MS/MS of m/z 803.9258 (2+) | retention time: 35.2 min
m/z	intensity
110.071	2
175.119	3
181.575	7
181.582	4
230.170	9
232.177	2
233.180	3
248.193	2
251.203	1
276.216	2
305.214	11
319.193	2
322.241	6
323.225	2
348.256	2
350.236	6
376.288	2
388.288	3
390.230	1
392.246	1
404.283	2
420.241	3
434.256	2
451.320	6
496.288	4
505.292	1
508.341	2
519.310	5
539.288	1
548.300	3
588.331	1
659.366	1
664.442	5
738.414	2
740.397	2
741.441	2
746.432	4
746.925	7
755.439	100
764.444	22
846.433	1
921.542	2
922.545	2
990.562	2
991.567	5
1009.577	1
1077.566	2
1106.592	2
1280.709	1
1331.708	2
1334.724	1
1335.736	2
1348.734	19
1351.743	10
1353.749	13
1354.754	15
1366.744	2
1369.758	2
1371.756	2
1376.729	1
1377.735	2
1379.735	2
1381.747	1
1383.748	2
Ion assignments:
ion	m/z
y1	451.32
y2	508.34
y3	664.44
y6	921.54
b1	404.28
b2	519.31
y7-H3PO4	990.56
b3-H3PO4	588.33
b4-H3PO4	659.37
a1	376.29
intact tag	305.21
Best hit: [TMTpro]-VDS[Phospho]AADRGK[TMTpro]
How sure: very likely, 90%
Alternative assignments: none
Mass error: -0.1 ppm | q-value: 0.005 | Protein match: U3 small nucleolar RNA-interacting protein 2 (Rrp9, Q91WM3) | Measured neutral mass: 1605.837 Da

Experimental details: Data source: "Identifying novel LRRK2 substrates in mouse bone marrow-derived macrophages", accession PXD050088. The sample derives from Mus musculus. Sample details: material: bone marrow-derived macrophages. The protein sample was treated with trypsin for digestion. Fragment spectra were generated by HCD and measured on Orbitrap Eclipse.